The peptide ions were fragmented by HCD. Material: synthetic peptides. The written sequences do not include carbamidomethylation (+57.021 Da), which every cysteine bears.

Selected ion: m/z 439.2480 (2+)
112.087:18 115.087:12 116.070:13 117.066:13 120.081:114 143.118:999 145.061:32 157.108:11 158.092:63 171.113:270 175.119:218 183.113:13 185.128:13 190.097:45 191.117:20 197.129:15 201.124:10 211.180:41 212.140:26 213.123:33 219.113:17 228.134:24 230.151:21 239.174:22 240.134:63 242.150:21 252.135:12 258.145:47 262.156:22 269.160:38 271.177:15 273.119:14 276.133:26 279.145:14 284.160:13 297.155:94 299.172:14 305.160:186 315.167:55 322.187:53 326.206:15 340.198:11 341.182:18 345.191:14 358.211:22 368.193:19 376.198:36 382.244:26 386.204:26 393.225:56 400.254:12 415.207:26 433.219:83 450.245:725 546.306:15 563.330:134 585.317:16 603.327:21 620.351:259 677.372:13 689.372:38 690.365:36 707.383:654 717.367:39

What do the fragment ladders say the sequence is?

A precursor at m/z 439.2480 with charge 2+ means a neutral mass of 876.481 Da.

The y series goes from the C-terminus, and its starting value is water plus a proton (19.018):
y1 175.119: +156.101 = R
y2 322.187: +147.068 = F
y3 393.225: +71.038 = A
y4 450.245: +57.020 = G
y5 563.330: +113.085 = L/I
y6 620.351: +57.021 = G
y7 707.383: +87.032 = S
Final y -> MH+: 170.11 = a gap (could be A + V, or G + L/I, in either order)

The b ladder begins at 1.007 (a proton) and is read from the N-terminus:
b2 171.113: +170.106 = a gap (could be A + V, or G + L/I, in either order)
b3 258.145: +87.032 = S
b4 315.167: +57.022 = G

The steps fix <gap 170.106>SGLGAFR, where a mass stands for residues that they leave open. Mass does not tell L from I, so L stands for either.

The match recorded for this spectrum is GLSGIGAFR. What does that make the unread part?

The gap of 170.106 is GL, calculated 170.106.
Total: 876.482 Da calculated, 876.481 Da from the precursor.

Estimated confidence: firm, 99%
Ions assigned:
175.119	y1
322.187	y2
393.225	y3
450.245	y4
563.330	y5
620.351	y6
707.383	y7
171.113	b2
258.145	b3
315.167	b4
157.108	y1-H2O
158.092	y1-NH3
305.160	y2-NH3
376.198	y3-NH3
433.219	y4-NH3
546.306	y5-NH3
603.327	y6-NH3
689.372	y7-H2O
345.191	y7-H2O^2
240.134	b3-H2O
297.155	b4-H2O
143.118	a2
230.151	a3
117.066	int. SG-CO
145.061	int. SG
183.113	int. LS-H2O
191.117	int. AF-CO
201.124	int. LS
219.113	int. AF
228.134	int. GIG
242.150	int. IGA
276.133	int. GAF
299.172	int. GIGA
112.087	imm. R-NH3
120.081	imm. F